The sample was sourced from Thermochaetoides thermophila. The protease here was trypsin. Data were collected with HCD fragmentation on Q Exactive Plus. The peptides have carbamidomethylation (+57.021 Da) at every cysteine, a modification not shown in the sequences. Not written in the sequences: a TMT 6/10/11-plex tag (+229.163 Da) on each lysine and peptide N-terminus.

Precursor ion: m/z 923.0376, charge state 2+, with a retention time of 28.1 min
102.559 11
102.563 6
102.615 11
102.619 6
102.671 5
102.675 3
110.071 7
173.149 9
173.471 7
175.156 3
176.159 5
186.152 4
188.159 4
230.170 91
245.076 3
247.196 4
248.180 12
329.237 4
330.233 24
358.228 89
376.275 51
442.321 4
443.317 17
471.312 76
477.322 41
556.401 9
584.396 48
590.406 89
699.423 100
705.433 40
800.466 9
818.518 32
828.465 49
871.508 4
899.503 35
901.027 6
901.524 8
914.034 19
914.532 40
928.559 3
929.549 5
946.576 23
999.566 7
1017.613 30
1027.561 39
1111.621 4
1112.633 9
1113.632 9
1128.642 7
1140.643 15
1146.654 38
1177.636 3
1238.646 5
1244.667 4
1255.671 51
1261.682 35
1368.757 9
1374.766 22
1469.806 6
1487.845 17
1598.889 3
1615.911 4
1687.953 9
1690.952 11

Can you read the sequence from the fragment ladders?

Charge 2+ and m/z 923.0376 put the neutral mass of the precursor at 1844.061 Da.

y series, reading in from the C-terminus, initial value water plus a proton (19.018):
y1 376.275: +357.257 = K(+229.16)
y2 477.322: +101.047 = T
y3 590.406: +113.084 = L/I
y4 705.433: +115.027 = D
y5 818.518: +113.085 = L/I
y6 946.576: +128.058 = Q
y7 1017.613: +71.037 = A
y8 1146.654: +129.041 = E
y9 1261.682: +115.028 = D
y10 1374.766: +113.084 = L/I
y11 1487.845: +113.079 = L/I
MH+ exceeds the last y ion by 357.22, corresponding to Q with the terminal +229.16

b series (read from the N-terminus; start 1.007, a proton):
b1 358.228: +357.221 = Q with the terminal +229.16
b2 471.312: +113.084 = L/I
b3 584.396: +113.084 = L/I
b4 699.423: +115.027 = D
b5 828.465: +129.042 = E
b6 899.503: +71.038 = A
b7 1027.561: +128.058 = Q
b8 1140.643: +113.082 = L/I
b9 1255.671: +115.028 = D
b10 1368.757: +113.086 = L/I
b11 1469.806: +101.049 = T
Last b -> MH+ - H2O (whole peptide): 357.25 = K(+229.16)

QLIDEAQLDLTK is the matched peptide, and its calculated mass is 1844.066 Da. The steps do not tell L from I, so the letters chosen there are not shown by the ladders.

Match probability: 0.99
Identified fragments:
230.170	cleaved tag
245.076	int. DE
330.233	a1
358.228	b1
376.275	y1
443.317	a2
471.312	b2
477.322	y2
556.401	a3
584.396	b3
590.406	y3
699.423	b4
705.433	y4
800.466	a5
818.518	y5
828.465	b5
871.508	a6
899.503	b6
914.034	precursor-H2O++
914.532	precursor-NH3++
928.559	y6-H2O
929.549	y6-NH3
946.576	y6
999.566	a7
1017.613	y7
1027.561	b7
1128.642	y8-H2O
1140.643	b8
1146.654	y8
1238.646	b9-NH3
1255.671	b9
1261.682	y9
1368.757	b10
1374.766	y10
1469.806	b11
1487.845	y11